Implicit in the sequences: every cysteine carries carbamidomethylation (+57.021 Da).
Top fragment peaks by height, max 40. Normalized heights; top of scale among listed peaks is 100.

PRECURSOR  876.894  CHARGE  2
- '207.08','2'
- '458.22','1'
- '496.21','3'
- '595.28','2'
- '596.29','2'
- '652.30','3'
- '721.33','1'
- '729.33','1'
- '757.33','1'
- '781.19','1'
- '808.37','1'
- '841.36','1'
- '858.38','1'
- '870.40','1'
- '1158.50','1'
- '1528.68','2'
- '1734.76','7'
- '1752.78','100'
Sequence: HSAAEVGGWHNTAEMR
Confidence: strong
Mods: none
Formula: C73H109N25O24S
Calculated monoisotopic mass: 1751.7798 Da
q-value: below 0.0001
Measured neutral mass: 1751.773 Da
Matched peaks: b(5) at 496.21, b(6) at 595.28, b(7) at 652.30, y(6) at 721.33, y(13)²⁺ at 729.33, y(15)²⁺ at 808.37, y(7)-NH3 at 841.36, y(7) at 858.38, y(10) at 1158.50, y(14) at 1528.68, p at 1752.78

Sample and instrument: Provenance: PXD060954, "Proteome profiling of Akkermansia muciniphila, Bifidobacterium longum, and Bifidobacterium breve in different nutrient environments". Organism: Akkermansia muciniphila ATCC BAA-835. Digestion enzyme: trypsin. Instrument | timsTOF Pro.